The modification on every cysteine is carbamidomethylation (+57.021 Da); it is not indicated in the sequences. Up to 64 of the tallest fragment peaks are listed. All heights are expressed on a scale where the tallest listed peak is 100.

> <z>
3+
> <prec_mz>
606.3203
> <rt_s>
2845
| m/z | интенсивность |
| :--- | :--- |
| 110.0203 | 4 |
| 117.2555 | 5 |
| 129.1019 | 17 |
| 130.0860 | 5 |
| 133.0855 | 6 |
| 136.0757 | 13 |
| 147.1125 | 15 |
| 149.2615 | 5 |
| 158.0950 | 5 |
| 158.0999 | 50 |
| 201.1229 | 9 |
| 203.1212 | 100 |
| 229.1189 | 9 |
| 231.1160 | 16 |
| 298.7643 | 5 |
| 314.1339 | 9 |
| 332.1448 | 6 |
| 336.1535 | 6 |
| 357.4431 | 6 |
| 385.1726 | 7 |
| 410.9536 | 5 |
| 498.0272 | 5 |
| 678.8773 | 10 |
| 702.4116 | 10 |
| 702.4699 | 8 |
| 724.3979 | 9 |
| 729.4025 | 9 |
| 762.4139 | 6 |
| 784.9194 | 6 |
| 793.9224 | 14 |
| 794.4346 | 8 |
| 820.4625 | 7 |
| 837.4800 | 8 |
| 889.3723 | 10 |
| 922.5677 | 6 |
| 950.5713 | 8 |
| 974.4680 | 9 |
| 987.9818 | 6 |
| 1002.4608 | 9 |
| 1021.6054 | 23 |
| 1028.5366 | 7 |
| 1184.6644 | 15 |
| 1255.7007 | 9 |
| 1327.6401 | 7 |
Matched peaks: -
Peptide matches: unknown

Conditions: The sample was digested using trypsin. The instrument was Q Exactive.